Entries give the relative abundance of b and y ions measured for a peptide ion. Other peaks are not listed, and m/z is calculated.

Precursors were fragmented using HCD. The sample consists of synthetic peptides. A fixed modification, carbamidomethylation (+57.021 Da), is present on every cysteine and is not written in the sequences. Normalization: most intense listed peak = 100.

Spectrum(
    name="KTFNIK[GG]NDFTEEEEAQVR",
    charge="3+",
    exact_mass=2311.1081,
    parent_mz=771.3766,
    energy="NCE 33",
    data=[(175.119,24,"y1"),(230.150,8,"b2"),(274.187,15,"y2"),(377.218,6,"b3"),(402.246,19,"y3"),(423.745,2,"b6 2+"),(473.283,50,"y4"),(491.261,6,"b4"),(538.280,5,"b8 2+"),(602.326,61,"y5"),(604.345,38,"b5"),(611.814,3,"b9 2+"),(619.288,11,"y10 2+"),(662.338,3,"b10 2+"),(731.368,86,"y6"),(846.483,12,"b6"),(854.892,4,"y13 2+"),(860.411,100,"y7"),(960.526,7,"b7"),(989.453,96,"y8"),(1075.553,11,"b8"),(1090.501,85,"y9"),(1092.514,3,"y17 2+"),(1222.621,6,"b9"),(1237.570,19,"y10"),(1352.596,11,"y11"),(1466.639,11,"y12")]
)

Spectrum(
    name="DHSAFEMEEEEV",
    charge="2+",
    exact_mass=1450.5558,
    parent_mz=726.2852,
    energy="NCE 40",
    data=[(118.086,38,"y1"),(253.093,100,"b2"),(340.125,48,"b3"),(411.162,48,"b4"),(558.231,35,"b5"),(687.273,75,"b6"),(818.314,23,"b7"),(947.356,21,"b8"),(1076.399,6,"b9")]
)

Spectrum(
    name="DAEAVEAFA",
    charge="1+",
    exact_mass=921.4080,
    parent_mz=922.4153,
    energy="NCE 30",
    data=[(187.071,22,"b2"),(237.123,8,"y2"),(308.160,7,"y3"),(316.114,45,"b3"),(387.151,100,"b4"),(486.219,33,"b5"),(615.262,19,"b6"),(686.299,11,"b7")]
)

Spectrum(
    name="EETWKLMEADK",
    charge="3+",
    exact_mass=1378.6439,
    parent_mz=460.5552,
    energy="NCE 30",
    data=[(147.113,48,"y1"),(259.092,13,"b2"),(262.140,40,"y2"),(297.134,3,"y5 2+"),(333.177,57,"y3"),(353.676,4,"y6 2+"),(360.140,3,"b3"),(417.723,65,"y7 2+"),(462.219,94,"y4"),(510.763,58,"y8 2+"),(561.287,66,"y9 2+"),(593.260,96,"y5"),(625.808,8,"y10 2+"),(706.344,100,"y6"),(787.398,2,"b6"),(834.439,66,"y7"),(1020.518,4,"y8")]
)

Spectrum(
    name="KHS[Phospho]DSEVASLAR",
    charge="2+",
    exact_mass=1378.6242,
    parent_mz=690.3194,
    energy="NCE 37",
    data=[(175.119,47,"y1"),(246.156,6,"y2"),(266.161,71,"b2"),(359.240,8,"y3"),(446.272,17,"y4"),(517.309,27,"y5"),(616.378,34,"y6"),(626.272,31,"y11 2+"),(745.420,18,"y7"),(764.261,4,"b6"),(832.452,100,"y8"),(947.479,99,"y9"),(1114.478,15,"y10")]
)

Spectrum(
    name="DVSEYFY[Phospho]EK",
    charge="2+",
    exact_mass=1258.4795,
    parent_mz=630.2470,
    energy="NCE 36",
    data=[(147.113,16,"y1"),(215.103,61,"b2"),(276.155,18,"y2"),(302.135,11,"b3"),(333.630,1,"y4 2+"),(415.162,2,"y5 2+"),(519.185,100,"y3"),(666.253,87,"y4"),(829.317,82,"y5"),(958.359,8,"y6"),(1045.391,50,"y7")]
)